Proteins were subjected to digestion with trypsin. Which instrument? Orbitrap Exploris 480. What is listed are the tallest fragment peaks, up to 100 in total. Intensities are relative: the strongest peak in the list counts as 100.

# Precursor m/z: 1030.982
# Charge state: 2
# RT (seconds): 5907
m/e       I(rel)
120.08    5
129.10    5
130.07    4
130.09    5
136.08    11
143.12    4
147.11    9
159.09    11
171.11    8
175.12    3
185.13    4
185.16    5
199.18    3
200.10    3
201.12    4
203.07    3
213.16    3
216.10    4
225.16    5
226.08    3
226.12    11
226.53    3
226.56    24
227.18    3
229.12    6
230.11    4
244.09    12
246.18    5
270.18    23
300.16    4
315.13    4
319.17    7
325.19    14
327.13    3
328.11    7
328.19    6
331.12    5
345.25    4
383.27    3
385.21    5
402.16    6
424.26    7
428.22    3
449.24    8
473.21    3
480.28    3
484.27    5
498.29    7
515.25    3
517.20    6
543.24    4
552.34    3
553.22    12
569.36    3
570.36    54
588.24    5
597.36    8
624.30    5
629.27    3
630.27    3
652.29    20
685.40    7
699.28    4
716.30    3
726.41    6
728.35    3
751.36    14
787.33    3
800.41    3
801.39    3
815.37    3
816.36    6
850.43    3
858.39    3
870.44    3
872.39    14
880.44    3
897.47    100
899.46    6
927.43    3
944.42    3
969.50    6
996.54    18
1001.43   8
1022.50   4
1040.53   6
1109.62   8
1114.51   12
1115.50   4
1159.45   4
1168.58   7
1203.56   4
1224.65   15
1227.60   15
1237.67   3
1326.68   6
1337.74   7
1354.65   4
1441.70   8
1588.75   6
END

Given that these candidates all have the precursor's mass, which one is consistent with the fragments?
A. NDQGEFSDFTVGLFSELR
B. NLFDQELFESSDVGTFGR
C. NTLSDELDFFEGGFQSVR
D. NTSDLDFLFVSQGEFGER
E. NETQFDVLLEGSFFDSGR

E. The matched b and y ions number 1 for A, 2 for B, 2 for C, 2 for D and 13 for E.

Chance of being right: 0.99
Fragment assignments: 120.08 imm(F), 175.12 y(1), 216.10 a(2), 226.08 b(2)-H2O, 244.09 b(2), 319.17 y(3), 327.13 b(3)-H2O, 328.11 b(3)-NH3, 473.21 b(4), 728.35 y(6), 815.37 y(7), 816.36 b(7)-H2O, 872.39 y(8), 1001.43 y(9), 1114.51 y(10), 1227.60 y(11), 1326.68 y(12), 1441.70 y(13), 1588.75 y(14)
Likely also present: GLVLDVEGDAAQWSDQAIDLVPDDPQVVK/3 at m/z 1031.52, with 147.11 y(1), 171.11 b(2), 246.18 y(2), 270.18 b(3), 345.25 y(3), 383.27 b(4), 498.29 b(5), 570.36 y(5), 597.36 b(6), 800.41 y(7), 897.47 y(8), 996.54 y(9), 1040.53 b(11), 1109.62 y(10), 1168.58 b(12), 1224.65 y(11), 1337.74 y(12)